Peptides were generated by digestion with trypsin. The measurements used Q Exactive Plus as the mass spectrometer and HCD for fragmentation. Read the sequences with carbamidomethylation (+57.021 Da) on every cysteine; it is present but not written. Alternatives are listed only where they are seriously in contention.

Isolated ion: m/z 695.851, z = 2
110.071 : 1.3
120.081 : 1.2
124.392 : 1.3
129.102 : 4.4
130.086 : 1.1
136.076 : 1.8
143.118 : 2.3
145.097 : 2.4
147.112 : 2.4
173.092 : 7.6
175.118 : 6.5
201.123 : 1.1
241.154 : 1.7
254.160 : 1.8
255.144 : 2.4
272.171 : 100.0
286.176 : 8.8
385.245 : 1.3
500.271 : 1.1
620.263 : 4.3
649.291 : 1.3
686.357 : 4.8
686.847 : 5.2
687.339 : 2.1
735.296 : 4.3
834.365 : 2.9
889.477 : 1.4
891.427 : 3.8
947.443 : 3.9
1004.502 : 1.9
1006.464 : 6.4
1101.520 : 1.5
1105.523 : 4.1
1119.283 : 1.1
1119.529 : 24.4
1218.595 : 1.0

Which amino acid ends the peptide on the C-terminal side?
R, that is, arginine.

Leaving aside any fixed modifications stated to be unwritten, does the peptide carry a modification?
No modification to report.

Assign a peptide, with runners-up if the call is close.
TALVDGGKFDDPR
Confidence in the match: confident, 99%

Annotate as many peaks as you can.
120.08: Imm-F
145.10: a2
173.09: b2
175.12: y1
254.16: y2-H2O
255.14: y2-NH3
272.17: y2
286.18: b3
385.25: b4
500.27: b5
649.29: y5
686.85: p-H2O++
687.34: p-NH3++
889.48: b9
891.43: y8
1004.50: b10
1006.46: y9
1101.52: b11-H2O
1105.52: y10
1119.53: b11

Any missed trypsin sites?
1; cleavage was missed after K8.

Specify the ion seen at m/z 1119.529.
m/z 1119.529 = b11; the first 11 residues (TALVDGGKFDD), charge 1+.